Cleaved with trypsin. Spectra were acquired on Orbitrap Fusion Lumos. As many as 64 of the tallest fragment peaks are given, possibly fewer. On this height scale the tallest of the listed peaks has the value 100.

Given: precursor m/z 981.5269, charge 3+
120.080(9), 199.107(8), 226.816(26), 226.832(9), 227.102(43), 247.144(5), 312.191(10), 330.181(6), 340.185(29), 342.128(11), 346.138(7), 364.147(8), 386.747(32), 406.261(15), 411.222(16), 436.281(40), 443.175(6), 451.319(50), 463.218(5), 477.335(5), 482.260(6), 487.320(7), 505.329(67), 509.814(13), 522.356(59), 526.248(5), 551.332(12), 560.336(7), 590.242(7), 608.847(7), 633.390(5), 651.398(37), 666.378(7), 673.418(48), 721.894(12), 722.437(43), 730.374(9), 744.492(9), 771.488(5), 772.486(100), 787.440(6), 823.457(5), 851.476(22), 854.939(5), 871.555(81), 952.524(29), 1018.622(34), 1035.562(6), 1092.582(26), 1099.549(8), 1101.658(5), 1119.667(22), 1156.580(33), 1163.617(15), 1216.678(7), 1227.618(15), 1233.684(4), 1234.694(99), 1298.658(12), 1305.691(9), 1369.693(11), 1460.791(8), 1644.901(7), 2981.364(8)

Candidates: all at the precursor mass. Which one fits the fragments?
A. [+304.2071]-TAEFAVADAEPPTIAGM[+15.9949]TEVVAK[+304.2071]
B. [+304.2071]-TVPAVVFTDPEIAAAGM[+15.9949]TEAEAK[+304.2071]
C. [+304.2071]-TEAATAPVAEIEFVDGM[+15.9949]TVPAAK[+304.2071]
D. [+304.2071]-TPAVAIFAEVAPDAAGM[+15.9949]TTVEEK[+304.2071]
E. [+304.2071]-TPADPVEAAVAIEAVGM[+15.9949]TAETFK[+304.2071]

(B)
The counts of b and y ions that match are 3 for A, 22 for B, 3 for C, 3 for D and 2 for E.

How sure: 99%
What each peak is: 451.319 y1 | 522.356 y2 | 651.398 y3 | 722.437 y4 | 851.476 y5 | 952.524 y6 | 1099.549 y7 | 1156.580 y8 | 1227.618 y9 | 1298.658 y10 | 1369.693 y11 | 854.939 y14²⁺ | 406.261 b1 | 505.329 b2 | 673.418 b4 | 772.486 b5 | 871.555 b6 | 1018.622 b7 | 1119.667 b8 | 1234.694 b9 | 1460.791 b11 | 1644.901 b13 | 633.390 y3-H2O | 1035.562 y7-CH4SO | 1092.582 y8-CH4SO | 1163.617 y9-CH4SO | 1305.691 y11-CH4SO | 487.320 b2-H2O | 1101.658 b8-H2O | 1216.678 b9-H2O | 477.335 a2 | 744.492 a5 | 199.107 internal PE-CO | 227.102 internal PE | 247.144 internal VF | 340.185 internal PEI | 342.128 internal DPE | 346.138 internal FTD-H2O | 364.147 internal FTD | 411.222 internal PEIA | 443.175 internal TDPE | 463.218 internal VFTD | 482.260 internal PEIAA | 120.080 F immonium